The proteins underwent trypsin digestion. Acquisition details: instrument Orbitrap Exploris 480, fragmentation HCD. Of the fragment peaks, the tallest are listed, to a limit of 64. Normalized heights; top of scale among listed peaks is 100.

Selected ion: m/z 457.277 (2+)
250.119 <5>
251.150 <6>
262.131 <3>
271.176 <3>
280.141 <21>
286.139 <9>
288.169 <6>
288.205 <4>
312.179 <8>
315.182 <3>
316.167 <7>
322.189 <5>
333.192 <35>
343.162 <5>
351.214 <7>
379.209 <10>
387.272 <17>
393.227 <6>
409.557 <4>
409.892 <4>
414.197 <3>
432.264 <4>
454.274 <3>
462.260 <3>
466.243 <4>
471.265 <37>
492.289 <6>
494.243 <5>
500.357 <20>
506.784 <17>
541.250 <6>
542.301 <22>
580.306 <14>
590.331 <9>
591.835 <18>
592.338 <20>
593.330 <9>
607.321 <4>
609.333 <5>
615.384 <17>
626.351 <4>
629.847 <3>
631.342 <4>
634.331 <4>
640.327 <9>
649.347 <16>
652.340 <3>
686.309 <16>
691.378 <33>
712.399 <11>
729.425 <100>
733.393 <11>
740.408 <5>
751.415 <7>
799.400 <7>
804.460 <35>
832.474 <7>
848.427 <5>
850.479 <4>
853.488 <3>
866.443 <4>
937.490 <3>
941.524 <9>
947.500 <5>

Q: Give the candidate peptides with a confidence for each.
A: AINDIVLR
Confidence in the match: 99%

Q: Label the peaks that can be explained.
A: 729.425 y6, 500.357 y4, 387.272 y3, 615.384 y5, 712.399 y6-NH3, 343.162 internal IND, 609.333 b6-NH3, 288.205 y2, 626.351 b6, 414.197 b4, 271.176 a3
Likely also present: ADVAAHITGTVWK (3+, m/z 456.91): 286.139 b3, 333.192 y2, 432.264 y3, 590.331 y5, 691.378 y6, 804.460 y7, 941.524 y8